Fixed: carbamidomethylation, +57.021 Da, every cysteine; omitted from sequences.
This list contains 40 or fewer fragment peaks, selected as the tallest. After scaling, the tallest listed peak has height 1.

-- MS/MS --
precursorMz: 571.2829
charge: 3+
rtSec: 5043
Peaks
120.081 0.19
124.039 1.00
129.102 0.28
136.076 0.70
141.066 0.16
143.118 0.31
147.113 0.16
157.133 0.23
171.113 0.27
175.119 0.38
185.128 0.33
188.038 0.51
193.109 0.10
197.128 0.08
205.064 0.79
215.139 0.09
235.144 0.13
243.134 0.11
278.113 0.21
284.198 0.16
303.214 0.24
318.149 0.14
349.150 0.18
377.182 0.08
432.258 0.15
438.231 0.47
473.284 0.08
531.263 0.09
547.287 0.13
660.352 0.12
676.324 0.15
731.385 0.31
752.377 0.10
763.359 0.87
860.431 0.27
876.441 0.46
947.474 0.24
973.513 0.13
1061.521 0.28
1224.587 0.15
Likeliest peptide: GM(ox)LAVYNALSEDEKR (0.99)
Modifications: oxidation on M2 | Molecular formula: C72H118N20O26S | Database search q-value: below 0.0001 | Order not shown by the fragments: G1-M2, A4-V5
Explained peaks:
136.076	imm Y
141.066	b2-CH4SO
143.118	internal-AV-CO
157.133	internal-LA-CO
171.113	internal-AV
175.119	y1
185.128	internal-LA
205.064	b2
278.113	internal-YN
284.198	internal-LAV
303.214	y2
318.149	b3
349.150	internal-YNA
377.182	internal-VYN
432.258	y3
531.263	y9 2+
547.287	y4
676.324	y5
763.359	y6
876.441	y7
947.474	y8
1061.521	y9
1224.587	y10

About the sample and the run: Sample from Glycine max. Conditions of this sample: material: leaf; setting: growth chamber, vermiculite; time: 28 days after planting. Digested with trypsin. Which instrument? Q Exactive HF.